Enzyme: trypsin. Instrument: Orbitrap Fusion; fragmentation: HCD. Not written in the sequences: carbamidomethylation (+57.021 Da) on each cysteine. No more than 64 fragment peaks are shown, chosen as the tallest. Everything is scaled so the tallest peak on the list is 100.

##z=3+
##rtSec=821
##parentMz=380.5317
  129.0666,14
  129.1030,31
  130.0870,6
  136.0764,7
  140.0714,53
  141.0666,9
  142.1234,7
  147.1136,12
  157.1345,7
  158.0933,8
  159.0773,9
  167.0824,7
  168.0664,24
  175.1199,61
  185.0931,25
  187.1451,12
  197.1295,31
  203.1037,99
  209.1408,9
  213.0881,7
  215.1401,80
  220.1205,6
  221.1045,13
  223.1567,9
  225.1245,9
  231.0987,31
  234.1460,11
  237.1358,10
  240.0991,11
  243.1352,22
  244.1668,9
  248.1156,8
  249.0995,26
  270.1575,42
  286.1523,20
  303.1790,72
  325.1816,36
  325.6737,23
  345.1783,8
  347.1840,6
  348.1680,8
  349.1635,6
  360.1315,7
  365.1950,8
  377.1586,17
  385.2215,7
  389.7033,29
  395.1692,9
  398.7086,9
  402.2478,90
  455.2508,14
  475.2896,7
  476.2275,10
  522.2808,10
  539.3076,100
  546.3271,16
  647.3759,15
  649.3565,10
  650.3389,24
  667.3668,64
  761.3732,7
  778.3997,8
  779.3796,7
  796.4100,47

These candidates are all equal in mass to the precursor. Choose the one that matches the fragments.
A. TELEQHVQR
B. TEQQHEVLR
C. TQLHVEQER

A
Matched b and y ion counts: 10 for A, 4 for B and 1 for C.

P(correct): 0.99
Matched peaks:
| m/z | ion |
|---|---|
| 158.0933 | y1-NH3 |
| 175.1199 | y1 |
| 203.1037 | a2 |
| 209.1408 | internal HV-CO |
| 213.0881 | b2-H2O |
| 215.1401 | internal EL-CO |
| 225.1245 | internal EL-H2O |
| 231.0987 | b2 |
| 237.1358 | internal HV |
| 243.1352 | internal EL |
| 270.1575 | y4++ |
| 286.1523 | y2-NH3 |
| 303.1790 | y2 |
| 325.6737 | y5-NH3++ |
| 365.1950 | internal QHV |
| 377.1586 | internal EQH-H2O |
| 385.2215 | y3-NH3 |
| 389.7033 | y6-H2O++ |
| 395.1692 | internal EQH |
| 398.7086 | y6++ |
| 402.2478 | y3 |
| 455.2508 | y7++ |
| 522.2808 | y4-NH3 |
| 539.3076 | y4 |
| 650.3389 | y5-NH3 |
| 667.3668 | y5 |
| 778.3997 | y6-H2O |
| 779.3796 | y6-NH3 |
| 796.4100 | y6 |